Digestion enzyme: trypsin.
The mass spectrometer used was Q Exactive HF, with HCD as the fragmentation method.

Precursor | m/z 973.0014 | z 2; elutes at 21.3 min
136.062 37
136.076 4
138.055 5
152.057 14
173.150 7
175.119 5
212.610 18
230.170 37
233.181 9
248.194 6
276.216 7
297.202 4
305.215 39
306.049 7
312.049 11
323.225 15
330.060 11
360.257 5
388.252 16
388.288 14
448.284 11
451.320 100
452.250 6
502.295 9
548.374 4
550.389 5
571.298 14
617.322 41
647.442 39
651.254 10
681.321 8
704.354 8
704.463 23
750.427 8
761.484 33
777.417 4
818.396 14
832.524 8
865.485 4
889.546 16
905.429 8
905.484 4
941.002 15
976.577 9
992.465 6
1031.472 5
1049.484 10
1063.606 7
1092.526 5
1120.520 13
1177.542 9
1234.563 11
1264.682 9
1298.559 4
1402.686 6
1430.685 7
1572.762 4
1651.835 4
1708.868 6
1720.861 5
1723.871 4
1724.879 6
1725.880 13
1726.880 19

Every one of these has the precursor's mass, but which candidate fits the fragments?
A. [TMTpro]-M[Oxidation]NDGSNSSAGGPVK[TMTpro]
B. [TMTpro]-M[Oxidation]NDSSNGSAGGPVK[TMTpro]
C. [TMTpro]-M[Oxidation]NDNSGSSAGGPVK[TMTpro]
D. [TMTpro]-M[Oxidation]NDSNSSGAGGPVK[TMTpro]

Candidate D, [TMTpro]-M[Oxidation]NDSNSSGAGGPVK[TMTpro]. Matches (b and y ions) = 10 for A, 11 for B, 11 for C and 13 for D.

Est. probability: 99%
Labelled peaks:
y1 451.320
y2 550.389
y3 647.442
y4 704.463
y5 761.484
y6 832.524
y7 889.546
y8 976.577
y9 1063.606
y11 1264.682
b1 452.250
b3 681.321
b11 1298.559
b2-CH4SO 502.295
b3-CH4SO 617.322
b4-CH4SO 704.354
b5-CH4SO 818.396
b6-CH4SO 905.429
b7-CH4SO 992.465
b8-CH4SO 1049.484
b9-CH4SO 1120.520
b10-CH4SO 1177.542
b11-CH4SO 1234.563
b13-CH4SO 1430.685
parent-CH4SO^2+ 941.002
intact tag 305.215